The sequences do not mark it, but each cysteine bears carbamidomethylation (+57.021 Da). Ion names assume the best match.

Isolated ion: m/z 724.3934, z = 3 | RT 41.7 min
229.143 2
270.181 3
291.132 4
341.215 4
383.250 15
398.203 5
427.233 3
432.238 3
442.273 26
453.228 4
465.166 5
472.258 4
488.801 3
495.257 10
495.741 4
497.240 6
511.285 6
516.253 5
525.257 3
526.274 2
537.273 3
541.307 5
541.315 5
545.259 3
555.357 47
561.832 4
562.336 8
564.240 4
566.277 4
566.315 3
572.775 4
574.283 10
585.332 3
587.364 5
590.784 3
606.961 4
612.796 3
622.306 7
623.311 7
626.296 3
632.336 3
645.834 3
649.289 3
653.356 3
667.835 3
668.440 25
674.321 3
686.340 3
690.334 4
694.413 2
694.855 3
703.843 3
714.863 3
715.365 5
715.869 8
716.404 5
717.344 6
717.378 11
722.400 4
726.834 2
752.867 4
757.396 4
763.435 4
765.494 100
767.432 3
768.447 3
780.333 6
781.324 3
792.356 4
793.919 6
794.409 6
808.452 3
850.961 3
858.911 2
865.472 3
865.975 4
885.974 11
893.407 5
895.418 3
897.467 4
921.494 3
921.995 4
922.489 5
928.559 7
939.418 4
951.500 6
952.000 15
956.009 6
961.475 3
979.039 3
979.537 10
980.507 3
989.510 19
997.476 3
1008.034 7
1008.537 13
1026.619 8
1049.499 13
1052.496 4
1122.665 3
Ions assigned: 765.494 = y7; 555.357 = y5; 442.273 = y4; 668.440 = y6; 383.250 = y7++; 1049.499 = b10; 1008.537 = y18++ isotope; 885.974 = y16++; 928.559 = y8; 1008.034 = y18++; 622.306 = b12++; 951.500 = y17++; 793.919 = y14++; 516.253 = b10-H2O++; 472.258 = b5; 453.228 = int(MAIH); 722.400 = b7; 561.832 = y10++; 703.843 = b13++; 585.332 = b6; 270.181 = b3; 1122.665 = y10; 525.257 = b10++
Ranked matches:
* GVLMAIHPDDPPYPILGLPR 0.99
PTMs: none
Chemical formula: C101H159N25O26S
Precursor mass error: -1.2 ppm
Explained intensity: 47%
Cleavages seen: 12 of 19
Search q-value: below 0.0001
Order not shown by the fragments: G1-V2, P8-D10, G17-R20

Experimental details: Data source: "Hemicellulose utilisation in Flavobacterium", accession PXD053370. In terms of species, the sample is from Flavobacterium sp. F52. Whole-cell proteomics of Flavobacterium strains grown on xyloglucan versus glucose as sole carbon source to identify the machinery for xyloglucan utilisation. Triplicate cultures were compared by label-free quantification, revealing an induced polysaccharide utilisation locus (XyGUL). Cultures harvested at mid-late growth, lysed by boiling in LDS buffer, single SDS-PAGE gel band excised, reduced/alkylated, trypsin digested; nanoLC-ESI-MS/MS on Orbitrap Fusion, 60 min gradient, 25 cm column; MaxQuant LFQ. Conditions of this sample: strain: DSM2064 (UW101); material: whole cells; medium: minimal A medium with glucose. Peptides were produced with trypsin as the protease. Acquisition was done on Orbitrap Fusion.